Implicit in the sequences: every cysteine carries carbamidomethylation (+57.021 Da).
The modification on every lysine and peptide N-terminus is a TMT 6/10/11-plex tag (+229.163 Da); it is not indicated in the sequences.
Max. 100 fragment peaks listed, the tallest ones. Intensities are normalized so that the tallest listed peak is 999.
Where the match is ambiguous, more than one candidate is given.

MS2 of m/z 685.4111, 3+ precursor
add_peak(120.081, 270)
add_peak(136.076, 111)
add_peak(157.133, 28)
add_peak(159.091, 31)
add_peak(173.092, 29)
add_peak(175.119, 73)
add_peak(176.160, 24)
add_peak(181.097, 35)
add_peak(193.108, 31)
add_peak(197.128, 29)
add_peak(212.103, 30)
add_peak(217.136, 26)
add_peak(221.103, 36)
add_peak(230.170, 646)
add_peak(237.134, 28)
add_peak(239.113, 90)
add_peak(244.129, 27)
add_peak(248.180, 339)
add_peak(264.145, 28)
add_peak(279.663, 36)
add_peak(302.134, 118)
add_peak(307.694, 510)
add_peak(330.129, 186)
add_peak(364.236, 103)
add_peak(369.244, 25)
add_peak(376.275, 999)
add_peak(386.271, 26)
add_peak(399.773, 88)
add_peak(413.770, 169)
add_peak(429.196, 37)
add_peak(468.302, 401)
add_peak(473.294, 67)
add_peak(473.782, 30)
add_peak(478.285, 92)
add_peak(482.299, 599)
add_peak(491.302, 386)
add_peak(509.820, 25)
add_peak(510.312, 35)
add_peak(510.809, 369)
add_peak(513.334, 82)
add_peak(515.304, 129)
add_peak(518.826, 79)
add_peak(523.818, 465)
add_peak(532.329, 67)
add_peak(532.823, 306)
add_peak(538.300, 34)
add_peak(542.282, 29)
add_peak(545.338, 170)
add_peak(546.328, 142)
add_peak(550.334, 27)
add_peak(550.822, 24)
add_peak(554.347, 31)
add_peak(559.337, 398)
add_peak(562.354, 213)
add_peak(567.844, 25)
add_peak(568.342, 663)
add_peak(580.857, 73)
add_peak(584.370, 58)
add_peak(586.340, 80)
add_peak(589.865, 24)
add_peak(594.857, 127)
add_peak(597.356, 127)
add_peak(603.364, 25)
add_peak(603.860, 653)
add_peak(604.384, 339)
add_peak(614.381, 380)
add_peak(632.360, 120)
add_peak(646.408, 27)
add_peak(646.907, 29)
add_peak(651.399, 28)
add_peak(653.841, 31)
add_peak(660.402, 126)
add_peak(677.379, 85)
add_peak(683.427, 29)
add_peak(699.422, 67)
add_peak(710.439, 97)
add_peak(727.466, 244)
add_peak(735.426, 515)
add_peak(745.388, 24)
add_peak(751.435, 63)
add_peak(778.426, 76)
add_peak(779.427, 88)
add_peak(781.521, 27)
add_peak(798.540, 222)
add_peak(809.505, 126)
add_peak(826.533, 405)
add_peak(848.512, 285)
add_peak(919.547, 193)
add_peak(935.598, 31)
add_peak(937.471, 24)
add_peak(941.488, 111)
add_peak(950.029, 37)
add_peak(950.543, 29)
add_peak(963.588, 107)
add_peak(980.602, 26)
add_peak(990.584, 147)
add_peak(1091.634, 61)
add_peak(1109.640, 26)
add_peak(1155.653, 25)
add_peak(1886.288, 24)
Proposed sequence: RLDLVHTAALMLDK
Estimated confidence: firm
Modified residues: only the fixed ones
Monoisotopic mass: 2053.2124 Da
Precursor mass error: -0.4 ppm
Intensity explained: 67%
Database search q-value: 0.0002
From protein: U5 small nuclear ribonucleoprotein 200 kDa helicase (SNRNP200, O75643)
Location: 953-966
Protein's organism: Homo sapiens
Neutral mass: 2053.211 Da
Order not fixed by the main ion series: L2-D3
Fragment assignments: y1 (376.28), b8²⁺ (568.34), b9²⁺ (603.86), whole tag (230.17), b6²⁺ (482.30), y4 (735.43), b3²⁺ (307.69), b7-H2O²⁺ (523.82), b5 (826.53), b8-H2O²⁺ (559.34), y2 (491.30), b3 (614.38), y3 (604.38), b7²⁺ (532.82), y5 (848.51), b4 (727.47), a5 (798.54), y6 (919.55), b5²⁺ (413.77), y7 (990.58), b9-H2O²⁺ (594.86), b3-NH3 (597.36), b5-NH3 (809.51), b10²⁺ (660.40), b6 (963.59), b4²⁺ (364.24), b4-NH3 (710.44), int(HT) (239.11), y2-H2O (473.29), y8 (1091.63), int(HT-H2O) (221.10), a6 (935.60), b6-NH3²⁺ (473.78), int(TA) (173.09), int(VH) (237.13), b10-H2O²⁺ (651.40), int(TAA) (244.13), b1 (386.27)

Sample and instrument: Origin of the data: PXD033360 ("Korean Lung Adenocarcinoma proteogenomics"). The sample was prepared from Homo sapiens. Recorded for this sample: material: lung tissue; clinical group: never-smoker lung adenocarcinoma without EGFR or ALK alteration; extract: tryptic peptides, high-pH reversed-phase fraction, global proteome; fraction: 21. The digesting enzyme was trypsin. Instrument and fragmentation method: Q Exactive, HCD.